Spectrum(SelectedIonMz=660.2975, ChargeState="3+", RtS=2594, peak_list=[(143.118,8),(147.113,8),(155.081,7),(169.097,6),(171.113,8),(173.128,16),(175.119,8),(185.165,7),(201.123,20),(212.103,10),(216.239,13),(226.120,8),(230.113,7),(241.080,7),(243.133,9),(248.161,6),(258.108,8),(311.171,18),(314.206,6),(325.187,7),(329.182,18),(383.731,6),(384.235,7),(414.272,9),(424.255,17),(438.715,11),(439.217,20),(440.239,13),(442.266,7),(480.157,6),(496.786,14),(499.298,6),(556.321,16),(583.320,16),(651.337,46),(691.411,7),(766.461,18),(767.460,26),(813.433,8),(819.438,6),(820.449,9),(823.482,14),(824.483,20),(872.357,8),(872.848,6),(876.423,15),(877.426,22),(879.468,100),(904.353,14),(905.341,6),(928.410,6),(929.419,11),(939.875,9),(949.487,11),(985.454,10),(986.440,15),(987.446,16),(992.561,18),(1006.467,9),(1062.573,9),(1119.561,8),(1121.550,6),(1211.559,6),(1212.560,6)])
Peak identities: 175.119 -> y1; 1121.550 -> y9; 1006.467 -> y8-18; 241.080 -> b2-18
Putative peptide: EENPATESPDTGLYYHR [low]
Neutral mass: 1977.871 Da
Likely co-fragmented peptide: SGDRGETGPAGPAGPIGPVGAR, charge 3, m/z 659.34; its peaks: 499.298 -> y5; 556.321 -> y6; 766.461 -> y8; 823.482 -> y9; 928.410 -> b10

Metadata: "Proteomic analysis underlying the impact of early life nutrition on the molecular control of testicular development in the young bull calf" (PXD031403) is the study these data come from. The sample was obtained from Bos taurus. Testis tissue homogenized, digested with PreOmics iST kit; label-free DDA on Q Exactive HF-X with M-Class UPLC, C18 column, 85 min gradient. Experimental condition: material: testes parenchyma. Digestion enzyme: trypsin. Dissociation method: HCD.